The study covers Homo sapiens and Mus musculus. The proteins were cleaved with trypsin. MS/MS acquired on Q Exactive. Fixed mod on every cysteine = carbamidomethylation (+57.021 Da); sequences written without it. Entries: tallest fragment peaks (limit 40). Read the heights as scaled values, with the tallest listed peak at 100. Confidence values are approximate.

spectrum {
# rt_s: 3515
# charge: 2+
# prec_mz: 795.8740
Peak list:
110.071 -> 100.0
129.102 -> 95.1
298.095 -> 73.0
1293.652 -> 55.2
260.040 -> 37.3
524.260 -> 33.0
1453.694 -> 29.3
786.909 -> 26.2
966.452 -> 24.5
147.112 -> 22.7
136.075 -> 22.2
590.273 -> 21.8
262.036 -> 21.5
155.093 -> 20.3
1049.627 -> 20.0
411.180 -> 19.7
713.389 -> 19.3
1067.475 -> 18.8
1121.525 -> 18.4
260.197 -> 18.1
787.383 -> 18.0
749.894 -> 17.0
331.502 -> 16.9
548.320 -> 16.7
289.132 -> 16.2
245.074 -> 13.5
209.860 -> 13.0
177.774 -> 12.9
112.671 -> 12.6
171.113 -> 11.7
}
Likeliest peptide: HCLLTCEECKIK (prob. 0.99)
Mods: only the fixed ones
Formula: C65H111N19O21S3
Calculated monoisotopic mass: 1589.7364 Da
Precursor error: -1.9 ppm
Matched intensity: 62%
Bonds covered: 8 of 11
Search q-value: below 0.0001
Protein: OCIA domain-containing protein 2 (OCIAD2, Q56VL3)
Taxon: Homo sapiens
Assignments: 110.071 = imm. H | 129.102 = y1-H2O | 147.112 = y1 | 260.197 = y2 | 289.132 = int. CK | 298.095 = b2 | 411.180 = b3 | 524.260 = b4 | 548.320 = y4 | 966.452 = y7 | 1067.475 = y8 | 1293.652 = y10 | 1453.694 = y11